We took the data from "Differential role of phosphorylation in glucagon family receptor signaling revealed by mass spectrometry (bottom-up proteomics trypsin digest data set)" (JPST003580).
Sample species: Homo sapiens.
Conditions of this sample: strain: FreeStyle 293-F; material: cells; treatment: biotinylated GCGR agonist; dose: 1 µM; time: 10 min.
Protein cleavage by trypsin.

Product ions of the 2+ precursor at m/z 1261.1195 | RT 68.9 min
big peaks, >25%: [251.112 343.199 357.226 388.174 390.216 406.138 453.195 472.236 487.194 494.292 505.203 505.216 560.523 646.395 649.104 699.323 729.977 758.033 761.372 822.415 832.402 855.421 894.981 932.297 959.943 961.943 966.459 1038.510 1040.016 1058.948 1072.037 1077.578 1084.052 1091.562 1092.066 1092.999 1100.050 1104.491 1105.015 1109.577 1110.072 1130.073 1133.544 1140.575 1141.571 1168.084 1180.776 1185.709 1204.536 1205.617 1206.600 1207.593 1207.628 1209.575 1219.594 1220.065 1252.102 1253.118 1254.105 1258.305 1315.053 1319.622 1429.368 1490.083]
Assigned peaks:
ion	m/z
b3	406.138
b4-H2O	487.194
b4	505.203
y9	1077.578
y11	1205.617
prec-H2O²⁺	1252.102
Best candidate: (cam)-SC(cam)TVLNVEGDALGAGLLQNYVDR, 0.40 or none of these, 0.60
Neutral mass: 2520.224 Da